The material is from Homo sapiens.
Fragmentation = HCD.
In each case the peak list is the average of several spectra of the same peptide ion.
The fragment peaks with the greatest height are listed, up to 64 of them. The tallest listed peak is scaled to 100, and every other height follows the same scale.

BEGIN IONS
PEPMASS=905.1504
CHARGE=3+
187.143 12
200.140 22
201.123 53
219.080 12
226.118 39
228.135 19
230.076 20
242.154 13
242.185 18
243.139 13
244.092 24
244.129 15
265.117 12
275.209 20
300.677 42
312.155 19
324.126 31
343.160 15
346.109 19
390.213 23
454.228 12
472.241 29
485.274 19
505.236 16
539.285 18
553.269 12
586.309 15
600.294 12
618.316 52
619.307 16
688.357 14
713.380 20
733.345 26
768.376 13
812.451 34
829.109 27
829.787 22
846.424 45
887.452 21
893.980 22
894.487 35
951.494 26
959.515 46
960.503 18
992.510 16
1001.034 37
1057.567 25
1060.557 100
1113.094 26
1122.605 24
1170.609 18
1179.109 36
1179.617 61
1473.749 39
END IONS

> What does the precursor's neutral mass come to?
Applying (m/z − 1.00728) × 3 yields 2712.429 Da.

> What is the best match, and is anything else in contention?
1. DLKDQIVDLTVGNNKTLLDIDNTR [99%]

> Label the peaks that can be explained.
- a2+, 201.123
- int. DN, 230.076
- int. LK, 242.185
- int. NK, 243.139
- int. DQ, 244.092
- int. KD, 244.129
- int. IDN, 343.160
- y3+, 390.213
- b4-H2O+, 454.228
- b4+, 472.241
- int. LKDQ, 485.274
- y4+, 505.236
- y10-NH3++, 586.309
- b5+, 600.294
- y5+, 618.316
- b6+, 713.380
- y6+, 733.345
- b7+, 812.451
- y22+++, 829.109
- y7+, 846.424
- y16++, 893.980
- y16++ isotope, 894.487
- y17++, 951.494
- y8+, 959.515
- y8+ isotope, 960.503
- y18-NH3++, 992.510
- y18++, 1001.034
- y19++, 1057.567
- y9+, 1060.557
- y20-NH3++, 1113.094
- y21++, 1179.109
- y21++ isotope, 1179.617
- y13+, 1473.749